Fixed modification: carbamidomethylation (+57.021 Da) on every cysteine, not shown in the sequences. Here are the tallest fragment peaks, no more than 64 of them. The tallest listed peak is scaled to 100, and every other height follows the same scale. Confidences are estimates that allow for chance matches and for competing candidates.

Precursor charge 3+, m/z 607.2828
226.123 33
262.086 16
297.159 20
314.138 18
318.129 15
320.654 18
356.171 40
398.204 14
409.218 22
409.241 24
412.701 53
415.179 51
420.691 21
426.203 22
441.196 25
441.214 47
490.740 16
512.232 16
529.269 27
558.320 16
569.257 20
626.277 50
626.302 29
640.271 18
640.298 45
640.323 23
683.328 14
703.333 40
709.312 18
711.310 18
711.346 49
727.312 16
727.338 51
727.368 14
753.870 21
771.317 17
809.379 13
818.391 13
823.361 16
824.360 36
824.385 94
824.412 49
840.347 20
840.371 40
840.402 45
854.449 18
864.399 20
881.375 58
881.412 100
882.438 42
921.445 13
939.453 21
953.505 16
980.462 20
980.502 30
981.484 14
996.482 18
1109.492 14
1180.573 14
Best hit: PSETPQAEVGPTGCPHR
Est. probability: 99%
Modified residues: only the fixed ones; Chemical formula: C75H118N24O27S; Cleavages seen: 13 of 16; Protein match: Cystathionine beta-synthase (CBS, P35520); Protein positions: 2-18; Species: Homo sapiens; Residues the ladder does not order: P1-S2, C14-H16
Ion assignments:
226.123 33 unknown
262.086 16 unknown
297.159 20 internal PQA
314.138 18 b3
318.129 15 internal SET
320.654 18 unknown
356.171 40 unknown
398.204 14 internal TPQA
409.218 22 unknown
409.241 24 unknown
412.701 53 y7^2
415.179 51 b4
420.691 21 unknown
426.203 22 internal PQAE
441.196 25 unknown
441.214 47 y8^2
490.740 16 y9^2
512.232 16 b5
529.269 27 unknown
558.320 16 unknown
569.257 20 y4
626.277 50 y5
626.302 29 unknown
640.271 18 unknown
640.298 45 b6
640.323 23 unknown
683.328 14 unknown
703.333 40 y13^2
709.312 18 y6-H2O
711.310 18 unknown
711.346 49 b7
727.312 16 unknown
727.338 51 y6
727.368 14 unknown
753.870 21 y14^2
771.317 17 unknown
809.379 13 y15-H2O^2
818.391 13 y15^2
823.361 16 b16^2
824.360 36 unknown
824.385 94 y7
824.412 49 unknown
840.347 20 unknown
840.371 40 b8
840.402 45 unknown
854.449 18 unknown
864.399 20 y8-NH3
881.375 58 unknown
881.412 100 y8
882.438 42 unknown
921.445 13 b9-H2O
939.453 21 b9
953.505 16 unknown
980.462 20 y9
980.502 30 unknown
981.484 14 unknown
996.482 18 b10
1109.492 14 unknown
1180.573 14 y11

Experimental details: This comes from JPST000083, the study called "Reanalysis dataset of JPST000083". Sample organism: Homo sapiens. Deep proteome profiling of a human induced pluripotent stem cell line by single-shot LC-MS/MS on a two-meter monolithic silica C18 capillary column without prefractionation. there are no experimental groups. Protease: trypsin. The mass spectrometer used for acquisition was TripleTOF 5600.